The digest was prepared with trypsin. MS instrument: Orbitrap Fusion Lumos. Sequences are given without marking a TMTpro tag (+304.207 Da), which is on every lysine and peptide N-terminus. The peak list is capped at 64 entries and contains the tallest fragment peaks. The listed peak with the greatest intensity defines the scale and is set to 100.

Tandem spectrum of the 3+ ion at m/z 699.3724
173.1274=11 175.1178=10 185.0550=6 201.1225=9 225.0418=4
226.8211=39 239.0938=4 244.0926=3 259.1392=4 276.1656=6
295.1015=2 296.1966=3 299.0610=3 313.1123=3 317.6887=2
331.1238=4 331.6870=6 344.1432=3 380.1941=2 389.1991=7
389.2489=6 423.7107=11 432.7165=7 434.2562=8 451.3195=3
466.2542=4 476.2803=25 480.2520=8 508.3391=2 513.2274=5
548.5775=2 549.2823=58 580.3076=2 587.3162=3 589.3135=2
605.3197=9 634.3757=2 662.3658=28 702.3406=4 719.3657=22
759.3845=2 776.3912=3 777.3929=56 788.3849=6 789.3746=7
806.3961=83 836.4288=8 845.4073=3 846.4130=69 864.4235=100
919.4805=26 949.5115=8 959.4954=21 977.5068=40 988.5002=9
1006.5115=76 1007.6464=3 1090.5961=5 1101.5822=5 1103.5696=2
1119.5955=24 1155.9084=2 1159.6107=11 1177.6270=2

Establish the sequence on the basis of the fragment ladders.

The precursor at m/z 699.3724, charge 3+, has a neutral mass of 2095.095 Da.

y series, C-terminal residue first, counted from water plus a proton (19.018):
y1 175.1178: +156.1000 = R
y2 276.1656: +101.0478 = T
y3 389.2489: +113.0833 = L/I
y4 476.2803: +87.0314 = S
y5 605.3197: +129.0394 = E
y6 719.3657: +114.0460 = N
y7 806.3961: +87.0304 = S
y8 919.4805: +113.0844 = L/I
y9 1006.5115: +87.0310 = S
y10 1119.5955: +113.0840 = L/I
Last y ion to MH+: 976.51 = an open gap

b ions, from the N-terminus, starting at a proton (1.007):
b1 434.2562: +433.2489 = E with the terminal +304.21
b2 549.2823: +115.0261 = D
b3 662.3658: +113.0835 = L/I
b4 777.3929: +115.0271 = D
b5 864.4235: +87.0306 = S
b6 977.5068: +113.0833 = L/I
b7 1090.5961: +113.0893 = L/I
b8 1177.6270: +87.0309 = S

Match: EDIDSLLSLSNESLTR, calculated mass 2095.097 Da. Telling L from I takes more than these masses.

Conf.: 99%
What each peak is: y1 = 175.1178, y2 = 276.1656, y3 = 389.2489, y4 = 476.2803, y5 = 605.3197, y6 = 719.3657, y7 = 806.3961, y8 = 919.4805, y9 = 1006.5115, y10 = 1119.5955, b1 = 434.2562, b2 = 549.2823, b3 = 662.3658, b4 = 777.3929, b5 = 864.4235, b6 = 977.5068, b7 = 1090.5961, b8 = 1177.6270, y2-NH3 = 259.1392, y5-H2O = 587.3162, y6-NH3 = 702.3406, y7-H2O = 788.3849, y7-NH3 = 789.3746, y9-H2O = 988.5002, y10-H2O = 1101.5822, b4-H2O = 759.3845, b5-H2O = 846.4130, b6-H2O = 959.4954, b8-H2O = 1159.6107, a3 = 634.3757, a5 = 836.4288, a6 = 949.5115, int SL-CO = 173.1274, int SL = 201.1225, int NE = 244.0926, int SNE-H2O = 313.1123, int SNE = 331.1238, int DID = 344.1432